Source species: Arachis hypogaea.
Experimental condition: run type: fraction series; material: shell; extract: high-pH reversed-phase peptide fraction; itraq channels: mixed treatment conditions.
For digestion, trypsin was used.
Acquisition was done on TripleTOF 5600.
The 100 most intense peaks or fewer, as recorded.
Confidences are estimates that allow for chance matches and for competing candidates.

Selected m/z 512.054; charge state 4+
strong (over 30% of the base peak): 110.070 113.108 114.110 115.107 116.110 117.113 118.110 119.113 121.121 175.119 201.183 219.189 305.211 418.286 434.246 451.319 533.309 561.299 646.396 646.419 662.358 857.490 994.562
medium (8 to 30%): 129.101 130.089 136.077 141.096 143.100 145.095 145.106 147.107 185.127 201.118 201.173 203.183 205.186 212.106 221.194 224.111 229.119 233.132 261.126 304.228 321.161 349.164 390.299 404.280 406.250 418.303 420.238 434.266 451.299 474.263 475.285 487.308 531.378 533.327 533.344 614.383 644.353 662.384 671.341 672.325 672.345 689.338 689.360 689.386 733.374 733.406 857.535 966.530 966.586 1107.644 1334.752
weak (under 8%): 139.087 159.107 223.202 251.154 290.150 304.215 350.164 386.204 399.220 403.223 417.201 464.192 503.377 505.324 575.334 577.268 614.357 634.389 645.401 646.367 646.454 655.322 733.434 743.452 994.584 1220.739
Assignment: [iTRAQ8plex]-LLDPNHILNPYK[iTRAQ8plex] (99%)
Modified residues: an iTRAQ 8-plex tag on the N-terminus and an iTRAQ 8-plex tag on K12; Formula: C81[13C]14H153N23[15N]2O24; Backbone bonds with an ion: 11 of 11; Order not fixed by the main ion series: none
Fragment ions: immonium H (110.070), reporter ion (113.108), reporter ion (114.110), reporter ion (115.107), reporter ion (116.110), reporter ion (117.113), reporter ion (118.110), reporter ion (119.113), reporter ion (121.121), immonium Y (136.077), cleaved tag (305.211), internal PNH (349.164), a1 (390.299), b1 (418.303), y1 (451.319), a2 (503.377), b2 (531.378), y2 (614.383), b3 (646.419), b4 (743.452), b5 (857.490), b6 (994.562), b7 (1107.644), b8 (1220.739), b9 (1334.752)